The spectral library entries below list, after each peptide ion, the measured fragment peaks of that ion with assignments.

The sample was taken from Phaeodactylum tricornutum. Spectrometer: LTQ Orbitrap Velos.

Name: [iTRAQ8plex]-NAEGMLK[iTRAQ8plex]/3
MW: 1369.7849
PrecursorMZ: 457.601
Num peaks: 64
102.055 21 E immonium
104.053 34 M immonium
110.071 7
129.101 4
133.086 4
139.087 4
143.100 7
145.108 6
147.110 6
153.108 16
158.091 3
159.103 7
161.074 6
161.110 6
163.098 4
163.111 4
175.119 10
201.087 4 internal-AE
201.183 20
203.183 14
205.190 4
210.129 3
215.120 3
217.137 5
219.194 20
221.193 9
223.139 4
223.199 5
245.648 7
282.703 6 y2^2
305.208 12 cleaved tag
310.171 7
330.074 4
337.198 57
393.242 3
393.738 10
402.253 12
419.251 58 b1
443.770 32
444.281 8
450.313 5
451.314 100 y1
462.293 11 a2
487.307 3
490.289 38 b2
525.283 4
563.395 3
564.396 47 y2
591.338 5 a3
619.330 17 b3
620.342 7 b3 M+1
648.347 5 a4
658.343 3 b4-H2O
659.326 5 b4-NH3
673.389 12
675.348 4
676.351 92 b4
695.431 3 y3
752.461 12 y4
752.743 3
779.397 15 a5
786.466 5
807.392 27 b5
1052.244 3
Confidence in the match: 0.99

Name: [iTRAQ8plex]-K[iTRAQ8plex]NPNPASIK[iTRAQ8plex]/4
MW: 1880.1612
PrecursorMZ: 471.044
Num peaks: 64
141.093 4
141.102 12 internal-PA-CO
145.100 7
145.109 6
147.110 4
153.106 9
153.111 14
157.097 23
158.081 29
159.104 17
160.088 8
161.110 23
162.094 15
162.114 23
163.098 22
163.111 7
167.081 7
169.097 7 internal-PA
173.128 7
201.183 17
203.183 7
212.103 15 internal-NP
219.194 20
221.194 9
238.118 5 internal-PAS-H2O
256.129 5 internal-PAS
284.522 9
305.205 5
305.213 5 cleaved tag
334.205 6
339.880 16
349.213 4
369.259 24 b1^2
392.239 4
401.260 6 y5-H2O^2
410.263 6 y5^2
412.283 5
425.777 6
426.279 94 b2^2
438.932 5
439.261 30
451.316 54 y1
455.271 4
455.524 9
462.284 5
474.807 5 b3^2
483.318 4
505.323 4
509.315 10
517.829 5
523.313 7 b4-NH3^2
531.328 5
531.827 100 b4^2
564.400 12 y2
580.353 4 b5^2
615.872 8 b6^2
616.372 10 b6^2 M+1
650.383 17 b7-H2O^2
651.431 44 y3
722.471 7 y4
758.441 6
801.510 6 y5-H2O
819.521 14 y5
1817.605 5
Confidence in the match: 0.99